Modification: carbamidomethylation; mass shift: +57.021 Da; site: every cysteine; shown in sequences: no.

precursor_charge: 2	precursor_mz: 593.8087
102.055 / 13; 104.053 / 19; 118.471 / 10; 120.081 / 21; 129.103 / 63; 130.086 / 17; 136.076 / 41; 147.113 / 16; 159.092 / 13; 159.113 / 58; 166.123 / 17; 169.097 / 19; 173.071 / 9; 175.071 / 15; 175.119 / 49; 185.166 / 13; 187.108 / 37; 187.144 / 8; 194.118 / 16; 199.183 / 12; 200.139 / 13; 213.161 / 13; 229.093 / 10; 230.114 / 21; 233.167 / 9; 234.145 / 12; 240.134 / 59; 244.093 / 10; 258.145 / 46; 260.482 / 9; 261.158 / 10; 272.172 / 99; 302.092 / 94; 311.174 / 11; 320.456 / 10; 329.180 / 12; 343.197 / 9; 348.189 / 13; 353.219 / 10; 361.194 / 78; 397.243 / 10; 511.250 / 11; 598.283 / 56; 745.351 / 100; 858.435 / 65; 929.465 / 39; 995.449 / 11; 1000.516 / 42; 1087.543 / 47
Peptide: VSAALFSYNSK [99%]
Calculated mass: 1185.6030 Da
Mass error: -0.1 ppm
Bonds covered: 10 of 10
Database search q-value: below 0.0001
Protein's organism: Liquorilactobacillus hordei
Measured neutral mass: 1185.603 Da
Residues the ladder does not order: none
Identified fragments: 147.113: y1+ | 234.145: y2+ | 348.189: y3+ | 511.250: y4+ | 598.283: y5+ | 745.351: y6+ | 858.435: y7+ | 929.465: y8+ | 1000.516: y9+ | 1087.543: y10+ | 187.108: b2+ | 258.145: b3+ | 329.180: b4+ | 129.103: y1-H2O+ | 130.086: y1-NH3+ | 169.097: b2-H2O+ | 240.134: b3-H2O+ | 311.174: b4-H2O+ | 159.113: a2+ | 230.114: int. SAA | 233.167: int. LF-CO | 261.158: int. LF | 343.197: int. SAAL | 120.081: imm(F) | 136.076: imm(Y)

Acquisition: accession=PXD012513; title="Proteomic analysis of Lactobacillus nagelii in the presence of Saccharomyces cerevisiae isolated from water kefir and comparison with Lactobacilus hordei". The sample: organism: Liquorilactobacillus hordei; strain: TMW 1.1822; material: whole culture cells; treatment: none (single culture); time: 10 hour; medium: water kefir medium. Enzymatic digestion was performed using trypsin. Fragmentation: HCD; instrument: Q Exactive HF.